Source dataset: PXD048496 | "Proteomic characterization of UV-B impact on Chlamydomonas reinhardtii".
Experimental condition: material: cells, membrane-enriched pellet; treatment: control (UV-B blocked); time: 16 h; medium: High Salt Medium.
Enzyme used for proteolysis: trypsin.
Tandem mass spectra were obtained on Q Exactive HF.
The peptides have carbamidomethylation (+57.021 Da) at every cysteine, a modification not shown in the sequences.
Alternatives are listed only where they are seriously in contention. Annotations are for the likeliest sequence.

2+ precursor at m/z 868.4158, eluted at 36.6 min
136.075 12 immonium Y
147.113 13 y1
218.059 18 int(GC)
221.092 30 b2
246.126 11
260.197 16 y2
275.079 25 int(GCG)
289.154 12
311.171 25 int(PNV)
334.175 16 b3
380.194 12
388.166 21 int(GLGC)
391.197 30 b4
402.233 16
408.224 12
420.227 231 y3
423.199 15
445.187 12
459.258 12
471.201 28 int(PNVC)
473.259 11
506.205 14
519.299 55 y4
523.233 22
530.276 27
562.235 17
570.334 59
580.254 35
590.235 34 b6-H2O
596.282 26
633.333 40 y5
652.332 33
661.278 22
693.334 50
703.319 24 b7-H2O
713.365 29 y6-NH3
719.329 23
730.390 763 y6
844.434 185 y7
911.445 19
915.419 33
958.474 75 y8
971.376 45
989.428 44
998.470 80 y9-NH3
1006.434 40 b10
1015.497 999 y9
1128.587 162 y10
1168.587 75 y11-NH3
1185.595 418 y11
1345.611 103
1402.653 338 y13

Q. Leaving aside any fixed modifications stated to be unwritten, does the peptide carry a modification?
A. None.

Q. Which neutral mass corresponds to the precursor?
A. First m/z − 1.00728, then × 2: 1734.817 Da.

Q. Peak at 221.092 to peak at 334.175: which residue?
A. The gap equals 113.083 and corresponds to leucine or isoleucine (L/I), which has a residue mass of 113.084.

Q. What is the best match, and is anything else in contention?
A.
* YGLGCGIGNNPNVCLK (confidence 99%)

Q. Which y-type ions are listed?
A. y1, y2, y3, y4, y5, y6, y7, y8, y9, y10, y11 and y13.

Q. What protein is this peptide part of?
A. Pherophorin domain-containing protein (CHLRE_06g258800v5, A0A2K3DMI5), residues 405 to 420 (other genes whose proteins hold it: 1).

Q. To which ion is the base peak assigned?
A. Ion y9 is the peak at m/z 1015.497: the last 9 residues (GNNPNVCLK), charge 1+.